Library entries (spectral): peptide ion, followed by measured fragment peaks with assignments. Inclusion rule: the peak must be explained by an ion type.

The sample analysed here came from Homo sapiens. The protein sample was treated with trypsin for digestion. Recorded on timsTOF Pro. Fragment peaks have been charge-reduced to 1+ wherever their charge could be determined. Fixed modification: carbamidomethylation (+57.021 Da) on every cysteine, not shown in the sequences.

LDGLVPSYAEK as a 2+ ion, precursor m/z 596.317
276.1556 0.036 "y2"; 286.1377 0.208 "b3"; 348.1530 0.073 "PSY internal"; 371.2273 0.205 "a4"; 399.2240 0.034 "b4";
548.2375 0.045 "PSYAE internal"; 676.3274 0.079 "y6-H2O"; 694.3402 1.000 "y6"; 793.4152 0.294 "y7"; 963.5118 0.258 "y9";
1078.5380 0.187 "y10"
Estimated confidence: firm